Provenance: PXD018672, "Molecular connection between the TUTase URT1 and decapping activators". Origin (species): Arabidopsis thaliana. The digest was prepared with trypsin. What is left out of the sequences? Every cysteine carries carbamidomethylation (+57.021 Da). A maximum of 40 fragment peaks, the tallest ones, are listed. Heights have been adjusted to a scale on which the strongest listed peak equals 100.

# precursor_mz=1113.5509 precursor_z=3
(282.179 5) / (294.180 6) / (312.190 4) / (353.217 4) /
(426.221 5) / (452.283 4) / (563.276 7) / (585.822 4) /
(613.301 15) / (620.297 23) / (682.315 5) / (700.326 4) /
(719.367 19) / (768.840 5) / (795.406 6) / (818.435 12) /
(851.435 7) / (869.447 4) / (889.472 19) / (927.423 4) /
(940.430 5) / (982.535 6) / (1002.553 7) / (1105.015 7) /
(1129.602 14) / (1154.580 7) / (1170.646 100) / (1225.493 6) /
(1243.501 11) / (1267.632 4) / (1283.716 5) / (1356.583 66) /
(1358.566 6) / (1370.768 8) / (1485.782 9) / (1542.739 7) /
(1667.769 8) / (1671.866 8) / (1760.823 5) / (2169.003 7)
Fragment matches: 563.276: y6 | 620.297: y7 +G | 719.367: y8 +V | 818.435: y9 +V | 889.472: y10 +A | 1002.553: y11 +I | 1170.646: y13 +PA | 585.822: y13 2+ | 1283.716: y14 +L | 1370.768: y15 +S | 1485.782: y16 +D | 1671.866: y17 +W | 1243.501: b13 | 1356.583: b14 +L | 1667.769: b17 +PTL | 927.423: b18 2+ +W | 2169.003: b21 +DSL | 1225.493: b13-H2O | 768.840: b16-H2O 2+ | 282.179: internal ALP | 294.180: internal LPT-H2O | 312.190: internal LPT | 353.217: internal PAIA | 452.283: internal PAIAV | 613.301: internal PTLWD | 700.326: internal PTLWDS
First choice: ACTALGDHGDSSALPTLWDSLPAIAVVGGQSSGK (leaning) / ACTALGDHGEGSSLPTLWDSLPAIAVVGGQSSGK (doubtful)
Neutral mass: 3337.631 Da